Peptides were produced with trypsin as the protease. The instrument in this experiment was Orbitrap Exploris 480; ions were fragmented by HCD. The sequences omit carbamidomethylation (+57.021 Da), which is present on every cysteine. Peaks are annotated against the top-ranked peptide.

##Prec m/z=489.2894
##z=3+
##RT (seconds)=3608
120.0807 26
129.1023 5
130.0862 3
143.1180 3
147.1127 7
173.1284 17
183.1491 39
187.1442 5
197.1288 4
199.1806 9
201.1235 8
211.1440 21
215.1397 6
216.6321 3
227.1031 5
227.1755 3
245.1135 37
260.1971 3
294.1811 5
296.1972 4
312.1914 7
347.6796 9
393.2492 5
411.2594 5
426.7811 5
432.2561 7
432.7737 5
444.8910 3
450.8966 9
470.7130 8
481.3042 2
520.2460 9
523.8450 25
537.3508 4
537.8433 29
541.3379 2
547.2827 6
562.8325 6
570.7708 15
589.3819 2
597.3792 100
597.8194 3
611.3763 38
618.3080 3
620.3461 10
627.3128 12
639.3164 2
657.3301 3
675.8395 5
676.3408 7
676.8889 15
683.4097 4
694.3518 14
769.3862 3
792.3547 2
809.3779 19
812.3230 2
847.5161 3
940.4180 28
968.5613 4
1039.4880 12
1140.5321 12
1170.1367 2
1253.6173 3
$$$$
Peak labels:
- 120.0807: imm F
- 199.1806: a2
- 227.1031: y2-H2O
- 227.1755: b2
- 245.1135: y2
- 432.7737: b7(2+)
- 481.3042: b8(2+)
- 537.8433: b9(2+)
- 562.8325: y9(2+)
- 611.3763: b10(2+)
- 620.3461: y10(2+)
- 676.8889: y11(2+)
- 847.5161: b7-NH3
- 968.5613: y8
Match: LIDRPIRPLFPE
Chance of being right: 0.99
Molecular formula: C69H112N18O17 | Precursor error: +0.7 ppm | Share of listed intensity explained: 28% | Backbone bonds with an ion: 8 of 11 | Neutral mass: 1464.846 Da | Cleavage: one end was not made by the enzyme